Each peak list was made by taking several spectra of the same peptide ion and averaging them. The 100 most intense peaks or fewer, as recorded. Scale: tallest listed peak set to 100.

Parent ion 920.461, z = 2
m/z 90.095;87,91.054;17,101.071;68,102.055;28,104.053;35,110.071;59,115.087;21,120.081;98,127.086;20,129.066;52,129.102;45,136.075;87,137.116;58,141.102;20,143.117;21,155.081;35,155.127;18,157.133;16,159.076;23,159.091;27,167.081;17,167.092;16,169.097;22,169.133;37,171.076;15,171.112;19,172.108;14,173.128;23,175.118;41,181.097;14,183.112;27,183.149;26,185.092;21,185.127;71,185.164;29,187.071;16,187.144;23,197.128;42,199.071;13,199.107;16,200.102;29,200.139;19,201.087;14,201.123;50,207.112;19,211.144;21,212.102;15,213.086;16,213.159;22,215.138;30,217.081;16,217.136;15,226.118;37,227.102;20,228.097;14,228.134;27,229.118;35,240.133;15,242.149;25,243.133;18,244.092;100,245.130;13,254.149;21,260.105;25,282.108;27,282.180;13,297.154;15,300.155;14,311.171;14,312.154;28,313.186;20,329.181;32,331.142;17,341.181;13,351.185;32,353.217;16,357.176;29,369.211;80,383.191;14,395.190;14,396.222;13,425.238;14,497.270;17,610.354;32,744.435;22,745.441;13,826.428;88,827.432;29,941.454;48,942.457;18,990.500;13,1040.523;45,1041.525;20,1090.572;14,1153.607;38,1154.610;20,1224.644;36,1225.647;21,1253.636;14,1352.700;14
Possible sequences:
- GADLMQALVDSELQPSR[Label:13C(6)15N(4)] | high
Modifications: a heavy SILAC label on R17; Formula: C70[13C]6H128N18[15N]4O28S; Monoisotopic mass: 1838.9072 Da; Share of listed intensity explained: 35%; Cleavages seen: 13 of 16; Protein match: Tyrosine--tRNA ligase (tyrS, P0AGJ9); Location: 356-372; Organism: Escherichia coli; Residues the ladder does not order: G1-A2, S11-E12, P15-S16
Peak labels: 101.071 a2, 102.055 imm E, 104.053 imm M, 129.066 b2, 185.127 y1, 244.092 b3, 254.149 y2-H2O, 300.155 int ADL, 313.186 int QAL, 329.181 a4, 331.142 int MQA, 357.176 b4, 369.211 y3, 497.270 y4, 610.354 y5, 826.428 y7, 827.432 y7 M+1, 941.454 y8, 942.457 y8 M+1, 1040.523 y9, 1041.525 y9 M+1, 1153.607 y10, 1154.610 y10 M+1, 1224.644 y11, 1225.647 y11 M+1, 1352.700 y12

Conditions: Species: Escherichia coli. The technique used to fragment the peptides was HCD.